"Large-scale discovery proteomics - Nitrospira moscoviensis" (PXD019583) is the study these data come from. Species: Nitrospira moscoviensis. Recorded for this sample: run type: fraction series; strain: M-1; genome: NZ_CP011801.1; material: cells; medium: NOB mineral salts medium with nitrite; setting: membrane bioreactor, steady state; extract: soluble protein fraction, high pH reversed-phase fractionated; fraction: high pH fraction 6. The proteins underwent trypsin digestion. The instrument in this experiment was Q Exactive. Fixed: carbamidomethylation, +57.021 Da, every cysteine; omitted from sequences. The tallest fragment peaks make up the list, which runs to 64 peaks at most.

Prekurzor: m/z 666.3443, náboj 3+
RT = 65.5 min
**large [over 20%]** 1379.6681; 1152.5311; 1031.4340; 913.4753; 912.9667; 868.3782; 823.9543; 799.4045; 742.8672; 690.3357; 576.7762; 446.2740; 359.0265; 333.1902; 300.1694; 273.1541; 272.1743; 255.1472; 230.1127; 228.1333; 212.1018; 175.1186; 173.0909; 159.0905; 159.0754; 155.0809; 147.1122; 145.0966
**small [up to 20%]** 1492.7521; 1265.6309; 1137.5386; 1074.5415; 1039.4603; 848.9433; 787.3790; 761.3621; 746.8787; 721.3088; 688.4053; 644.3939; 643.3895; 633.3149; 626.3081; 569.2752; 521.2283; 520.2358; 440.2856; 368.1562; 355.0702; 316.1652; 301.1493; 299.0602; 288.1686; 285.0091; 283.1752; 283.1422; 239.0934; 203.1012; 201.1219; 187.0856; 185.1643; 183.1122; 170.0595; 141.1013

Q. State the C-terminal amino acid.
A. Lysine (K)

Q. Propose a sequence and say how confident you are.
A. ATGAVICLHRDDLELWK
Reliability: confident, 99%

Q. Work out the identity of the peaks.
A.
145.0966  a2
147.1122  y1
155.0809  b2-H2O
159.0754  TG internal
159.0905  immonium W
173.0909  b2
212.1018  b3-H2O
228.1333  GAV internal
230.1127  b3
272.1743  LW-CO internal
273.1541  a4
283.1422  b4-H2O
300.1694  LW internal
301.1493  b4
316.1652  y2-NH3
333.1902  y2
446.2740  y3
688.4053  y5
742.8672  y11++
799.4045  y12++
848.9433  y13++
912.9667  y15++
913.4753  y15++ M+1
1074.5415  y8

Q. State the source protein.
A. Putative Hydrolase, beta-lactamase-like (NITMOv2_3709, A0A0K2GGN3), residues 74 to 90.

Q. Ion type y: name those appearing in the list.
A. y1, y2, y3, y5, y8, y11, y12, y13 and y15.

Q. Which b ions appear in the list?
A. b2, b3 and b4.